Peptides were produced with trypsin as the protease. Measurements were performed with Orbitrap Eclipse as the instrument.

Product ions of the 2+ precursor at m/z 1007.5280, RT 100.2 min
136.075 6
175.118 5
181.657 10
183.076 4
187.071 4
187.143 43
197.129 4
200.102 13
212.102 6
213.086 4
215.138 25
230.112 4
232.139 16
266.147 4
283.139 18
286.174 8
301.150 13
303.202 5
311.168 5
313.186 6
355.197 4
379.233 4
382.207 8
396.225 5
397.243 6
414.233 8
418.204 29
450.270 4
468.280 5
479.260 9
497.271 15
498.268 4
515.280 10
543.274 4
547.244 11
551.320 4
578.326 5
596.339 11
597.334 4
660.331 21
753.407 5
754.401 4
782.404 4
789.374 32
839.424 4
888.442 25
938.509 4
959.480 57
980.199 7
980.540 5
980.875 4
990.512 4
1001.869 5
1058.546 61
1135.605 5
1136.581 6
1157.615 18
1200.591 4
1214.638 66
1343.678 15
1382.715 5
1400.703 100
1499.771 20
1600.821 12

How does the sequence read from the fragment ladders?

The neutral mass of the precursor (m/z 1007.5280, 2+) is 2013.041 Da.

y series read C-terminus first; origin at water plus a proton (19.018):
y1 175.118: +156.100 = R
y2 232.139: +57.021 = G
y 418.204: +186.065 = a mass that would fit W, or A + D, or E + G
y 547.244: +129.040 = E
y 660.331: +113.087 = L/I
y 789.374: +129.043 = E
y 888.442: +99.068 = V
y 959.480: +71.038 = A
y 1058.546: +99.066 = V
y 1157.615: +99.069 = V
y 1214.638: +57.023 = G
y 1343.678: +129.040 = E
y 1400.703: +57.025 = G
y 1499.771: +99.068 = V
y 1600.821: +101.050 = T
Remainder from the last y ion to MH+: 413.23 = an open gap

Start at 1.007 (a proton) and follow the b series from the N-terminus:
b2 215.138: +214.131 = a mass that would fit L/I + T
b3 286.174: +71.036 = A
b4 414.233: +128.059 = Q
b5 515.280: +101.047 = T

Result: (214.131 Da)AQTVGEGVVAVELE(186.065 Da)GR, incomplete where a mass is shown. Any L could be I.

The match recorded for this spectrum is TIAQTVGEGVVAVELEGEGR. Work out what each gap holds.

214.131 Da is TI, whose residues add up to 214.132.
186.065 Da is GE, whose residues add up to 186.064.
Total: 2013.038 Da calculated, 2013.041 Da from the precursor.

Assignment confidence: 0.99
Annotation: y1 +R (175.118), y2 +G (232.139), y4 +GE (418.204), y5 +E (547.244), y6 +L (660.331), y7 +E (789.374), y8 +V (888.442), y9 +A (959.480), y10 +V (1058.546), y11 +V (1157.615), y12 +G (1214.638), y13 +E (1343.678), y14 +G (1400.703), y15 +V (1499.771), y16 +T (1600.821), b2 +TI (215.138), b3 +A (286.174), b4 +Q (414.233), b5 +T (515.280), b2-H2O (197.129), b4-H2O (396.225), b5-H2O (497.271), b6-H2O (596.339), b8-H2O (782.404), b9-H2O (839.424), a2 (187.143), internal GE (187.071), internal AQ (200.102), internal QT-H2O (212.102), internal QT (230.112), internal AQT-H2O (283.139), internal AQT (301.150), internal IAQ (313.186)